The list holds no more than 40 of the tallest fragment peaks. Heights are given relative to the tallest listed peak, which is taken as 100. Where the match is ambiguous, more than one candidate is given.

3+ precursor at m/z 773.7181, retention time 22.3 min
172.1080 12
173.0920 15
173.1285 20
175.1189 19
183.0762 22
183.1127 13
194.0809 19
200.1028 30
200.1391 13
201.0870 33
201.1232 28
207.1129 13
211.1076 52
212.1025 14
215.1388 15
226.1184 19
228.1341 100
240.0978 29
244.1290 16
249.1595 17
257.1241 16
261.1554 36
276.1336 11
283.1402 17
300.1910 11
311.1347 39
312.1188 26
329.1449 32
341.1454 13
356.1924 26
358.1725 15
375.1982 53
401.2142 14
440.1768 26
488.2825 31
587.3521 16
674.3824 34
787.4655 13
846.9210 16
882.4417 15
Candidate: VQQAEAGATYDFNHLNVINSK
P(correct): 0.90
Runners-up: none
Mods: none
Calculated mass: 2318.1291 Da
Precursor mass error: +1.4 ppm
Intensity explained: 38%
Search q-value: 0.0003
Order not shown by the fragments: V1-Q2, A4-E5, G7-H14, N16-K21
Peaks accounted for: 200.1028 int AGA; 200.1391 a2; 211.1076 b2-NH3; 228.1341 b2; 311.1347 int QAE-H2O; 329.1449 int QAE; 356.1924 b3; 674.3824 y6; 787.4655 y7; 846.9210 y15(2+); 882.4417 y16(2+)

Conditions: The proteins underwent trypsin digestion. Instrument: Q Exactive (fragmentation by HCD).